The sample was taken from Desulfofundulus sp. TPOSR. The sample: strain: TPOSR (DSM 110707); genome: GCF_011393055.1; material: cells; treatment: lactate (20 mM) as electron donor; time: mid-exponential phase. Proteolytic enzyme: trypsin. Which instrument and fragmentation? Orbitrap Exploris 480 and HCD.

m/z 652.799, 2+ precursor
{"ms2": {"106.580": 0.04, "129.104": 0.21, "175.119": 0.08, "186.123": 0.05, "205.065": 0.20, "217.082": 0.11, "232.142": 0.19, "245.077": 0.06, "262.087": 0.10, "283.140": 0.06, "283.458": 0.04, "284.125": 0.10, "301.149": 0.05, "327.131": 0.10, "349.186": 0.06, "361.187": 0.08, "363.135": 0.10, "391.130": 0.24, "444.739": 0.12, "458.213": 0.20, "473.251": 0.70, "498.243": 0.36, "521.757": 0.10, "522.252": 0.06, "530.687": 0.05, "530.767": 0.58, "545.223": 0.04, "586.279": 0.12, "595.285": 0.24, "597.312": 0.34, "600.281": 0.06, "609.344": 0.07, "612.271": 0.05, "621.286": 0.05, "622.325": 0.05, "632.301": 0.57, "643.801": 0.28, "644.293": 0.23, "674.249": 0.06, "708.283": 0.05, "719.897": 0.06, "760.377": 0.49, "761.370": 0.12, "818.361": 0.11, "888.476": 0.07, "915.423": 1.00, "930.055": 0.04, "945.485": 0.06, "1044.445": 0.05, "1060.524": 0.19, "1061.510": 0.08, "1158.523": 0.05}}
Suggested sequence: DEN(deam)GKYVHEGR, probability 0.99
Molecular formula: C54H81N17O21
Monoisotopic mass: 1303.5793 Da
Bond coverage: 10 of 10
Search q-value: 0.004
Order taken from the database: none
Assigned peaks:
175.119: y1
232.142: y2
361.187: y3
498.243: y4
597.312: y5
760.377: y6
888.476: y7
444.739: y7^2
945.485: y8
473.251: y8^2
1060.524: y9
530.767: y9^2
595.285: y10^2
245.077: b2
545.223: b5
708.283: b6
521.757: y9-H2O^2
522.252: y9-NH3^2
586.279: y10-H2O^2
217.082: a2
643.801: prec-H2O^2
644.293: prec-NH3^2
186.123: int. GK
349.186: int. GKY